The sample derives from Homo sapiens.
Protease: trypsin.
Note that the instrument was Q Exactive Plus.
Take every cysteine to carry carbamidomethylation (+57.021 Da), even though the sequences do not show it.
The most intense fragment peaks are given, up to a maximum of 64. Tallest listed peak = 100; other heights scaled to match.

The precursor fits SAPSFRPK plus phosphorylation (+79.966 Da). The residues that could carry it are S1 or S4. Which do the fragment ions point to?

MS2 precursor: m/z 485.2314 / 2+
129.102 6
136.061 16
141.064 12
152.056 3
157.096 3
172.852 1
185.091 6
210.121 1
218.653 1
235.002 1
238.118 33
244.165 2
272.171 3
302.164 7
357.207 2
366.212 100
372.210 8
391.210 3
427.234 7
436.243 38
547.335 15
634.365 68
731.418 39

What is seen for y6^2+ at 366.212, y5 at 634.365 and y6 at 731.418 fits S1 and does not fit S4. Site assignment: S1 (S[+79.9663]APSFRPK).

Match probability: 0.99
Labelled peaks: 366.212 -> y6^2+, 634.365 -> y5, 731.418 -> y6, 436.243 -> precursor-H3PO4^2+, 238.118 -> b3-H3PO4, 547.335 -> y4, 141.064 -> b2-H3PO4, 185.091 -> internal PS, 129.102 -> y1-H2O, 157.096 -> internal PS-CO, 391.210 -> internal SFR, 357.207 -> y6-H2O^2+, 244.165 -> y2